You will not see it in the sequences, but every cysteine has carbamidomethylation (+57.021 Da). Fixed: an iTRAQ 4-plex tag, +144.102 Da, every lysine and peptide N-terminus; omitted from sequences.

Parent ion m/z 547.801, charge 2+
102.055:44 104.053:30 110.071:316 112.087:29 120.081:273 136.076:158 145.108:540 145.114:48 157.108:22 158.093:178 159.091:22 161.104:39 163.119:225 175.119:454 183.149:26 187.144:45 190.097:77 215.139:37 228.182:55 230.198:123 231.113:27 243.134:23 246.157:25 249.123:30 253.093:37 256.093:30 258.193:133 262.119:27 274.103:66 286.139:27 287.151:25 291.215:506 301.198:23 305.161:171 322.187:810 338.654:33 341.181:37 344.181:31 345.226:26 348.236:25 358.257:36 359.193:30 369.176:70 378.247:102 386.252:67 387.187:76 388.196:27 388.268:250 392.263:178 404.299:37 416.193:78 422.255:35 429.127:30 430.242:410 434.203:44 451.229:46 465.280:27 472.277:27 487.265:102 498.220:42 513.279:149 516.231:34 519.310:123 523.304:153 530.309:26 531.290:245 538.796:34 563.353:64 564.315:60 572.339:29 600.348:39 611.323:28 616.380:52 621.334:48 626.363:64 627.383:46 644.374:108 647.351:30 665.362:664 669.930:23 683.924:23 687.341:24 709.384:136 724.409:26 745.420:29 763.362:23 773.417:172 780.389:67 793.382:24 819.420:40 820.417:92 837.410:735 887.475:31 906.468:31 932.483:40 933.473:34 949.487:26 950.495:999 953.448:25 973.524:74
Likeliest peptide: IGDTIEFR (99%)
Mods: only the fixed ones | Elemental formula: C46[13C]3H79N12[15N]O15 | Calculated mass: 1093.5890 Da | Share of listed intensity explained: 54% | Organism: Mus musculus | Precursor neutral mass: 1093.587 Da | Order not fixed by the main ion series: none
Ions assigned: 102.06 is Imm-E, 112.09 is Imm-R-17, 120.08 is Imm-F, 145.11 is cleaved tag, 157.11 is y1-18, 158.09 is y1-17, 175.12 is y1, 187.14 is TI-28 internal, 215.14 is TI internal, 230.20 is a1, 243.13 is IE internal, 256.09 is GDT-18 internal, 258.19 is b1, 274.10 is GDT internal, 305.16 is y2-17, 322.19 is y2, 344.18 is TIE internal, 387.19 is GDTI internal, 430.24 is b3, 434.20 is y3-17, 451.23 is y3, 513.28 is b4-18, 531.29 is b4, 538.80 is precursor-18^2, 564.32 is y4, 616.38 is a5, 626.36 is b5-18, 644.37 is b5, 647.35 is y5-18, 665.36 is y5, 745.42 is a6, 763.36 is y6-17, 773.42 is b6, 780.39 is y6, 837.41 is y7

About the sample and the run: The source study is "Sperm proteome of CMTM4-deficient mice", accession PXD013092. The sample originates from Mus musculus. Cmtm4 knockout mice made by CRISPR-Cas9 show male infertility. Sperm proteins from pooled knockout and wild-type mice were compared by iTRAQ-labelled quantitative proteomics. The enzyme used for digestion was trypsin. The spectra were recorded on Q Exactive.